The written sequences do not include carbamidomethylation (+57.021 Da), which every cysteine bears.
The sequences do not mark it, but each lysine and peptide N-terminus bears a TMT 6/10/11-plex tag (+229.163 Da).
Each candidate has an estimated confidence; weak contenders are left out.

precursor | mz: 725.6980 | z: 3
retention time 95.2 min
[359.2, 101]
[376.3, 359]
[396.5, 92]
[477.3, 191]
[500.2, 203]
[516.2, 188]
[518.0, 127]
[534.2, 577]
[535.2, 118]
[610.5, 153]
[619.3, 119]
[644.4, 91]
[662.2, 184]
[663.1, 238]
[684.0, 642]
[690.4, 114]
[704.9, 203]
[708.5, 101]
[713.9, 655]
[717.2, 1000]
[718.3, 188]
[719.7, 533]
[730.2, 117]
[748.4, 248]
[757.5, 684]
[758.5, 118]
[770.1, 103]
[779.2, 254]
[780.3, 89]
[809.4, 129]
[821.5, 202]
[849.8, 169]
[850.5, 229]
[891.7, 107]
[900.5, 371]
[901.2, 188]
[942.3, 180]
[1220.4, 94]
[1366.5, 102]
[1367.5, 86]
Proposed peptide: PSQGMTSADDFFQGTK
Estimated probability: 0.90
PTMs: only the fixed ones
Theoretical neutral mass: 2174.0720 Da
Share of listed intensity explained: 54%
Bond coverage: 7 of 15
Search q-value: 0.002
Protein: Dihydropyrimidinase-related protein 1 (Crmp1, P97427)
Protein positions: 79-94
Species: Mus musculus
Order not fixed by the main ion series: P1-M5, T6-D10
Peak identities:
  359.2 y1-NH3
  376.3 y1
  477.3 y2
  516.2 y3-H2O
  534.2 y3
  535.2 y3 isotope
  610.5 b10^2
  644.4 y4-H2O
  662.2 y4
  684.0 b11^2
  719.7 precursor-H2O^3
  730.2 b5
  748.4 b12-H2O^2
  757.5 b12^2
  809.4 y5
  821.5 b13^2
  849.8 b14^2
  900.5 b15^2
  1366.5 b11
  1367.5 b11 isotope

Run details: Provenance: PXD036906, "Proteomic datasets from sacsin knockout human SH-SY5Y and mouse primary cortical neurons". Sample organism: Mus musculus. Proteins were cut into peptides with trypsin. Fragmentation was done with CID. Fragment m/z values are accurate only to about 0.5.